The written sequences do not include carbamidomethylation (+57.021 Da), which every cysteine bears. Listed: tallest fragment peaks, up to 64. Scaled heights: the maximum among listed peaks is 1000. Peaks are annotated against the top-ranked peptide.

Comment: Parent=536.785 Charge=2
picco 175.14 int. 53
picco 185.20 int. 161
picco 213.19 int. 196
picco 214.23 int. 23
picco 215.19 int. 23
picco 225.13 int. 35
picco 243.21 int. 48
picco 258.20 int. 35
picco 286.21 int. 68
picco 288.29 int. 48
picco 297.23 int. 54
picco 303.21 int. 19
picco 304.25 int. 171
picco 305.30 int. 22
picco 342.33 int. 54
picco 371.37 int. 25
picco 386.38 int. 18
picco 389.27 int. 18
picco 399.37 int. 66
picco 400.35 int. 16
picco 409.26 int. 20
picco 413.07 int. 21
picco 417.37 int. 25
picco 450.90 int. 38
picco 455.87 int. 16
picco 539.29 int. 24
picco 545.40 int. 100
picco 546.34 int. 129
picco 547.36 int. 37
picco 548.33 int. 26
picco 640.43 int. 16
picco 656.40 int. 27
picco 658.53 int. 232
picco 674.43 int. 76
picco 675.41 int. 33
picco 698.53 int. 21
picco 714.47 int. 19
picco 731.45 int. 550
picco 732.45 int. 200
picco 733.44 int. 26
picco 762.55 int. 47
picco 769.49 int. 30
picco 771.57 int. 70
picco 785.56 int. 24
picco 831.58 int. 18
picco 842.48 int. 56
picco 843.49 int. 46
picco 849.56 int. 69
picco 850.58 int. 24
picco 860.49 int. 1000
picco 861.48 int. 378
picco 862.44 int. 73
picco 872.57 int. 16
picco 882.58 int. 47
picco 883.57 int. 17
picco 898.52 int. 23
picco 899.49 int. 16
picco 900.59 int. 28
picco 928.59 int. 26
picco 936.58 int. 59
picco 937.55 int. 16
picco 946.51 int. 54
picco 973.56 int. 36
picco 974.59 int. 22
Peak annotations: 175.14 [y1 +R], 304.25 [y2 +E], 417.37 [y3 +I], 546.34 [y4 +E], 674.43 [y5 +Q], 731.45 [y6 +G], 860.49 [y7 +E], 973.56 [y8 +L], 213.19 [b2 +VL], 342.33 [b3 +E], 769.49 [b7], 898.52 [b8 +E], 286.21 [y2-18], 842.48 [y7-18], 185.20 [a2], 547.36 [y4+i], 675.41 [y5+i], 732.45 [y6+i], 861.48 [y7+i], 899.49 [b8+i], 974.59 [y8+i]
Interpretation: VLEGQEIER
Probability: 99%
Other possibilities: none found
Modifications: none
Chemical formula: C45H77N13O17
Theoretical neutral mass: 1071.5560 Da
Intensity explained: 66%
Source protein: Protein translocase subunit SecA (secA, Q6MR29)
Residues: 653-661
Residues the ladder does not order: none

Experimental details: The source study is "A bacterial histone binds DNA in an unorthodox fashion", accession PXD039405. The digest was prepared with trypsin. Fragmentation used: CID. Expect fragment mass errors of up to 0.5 m/z.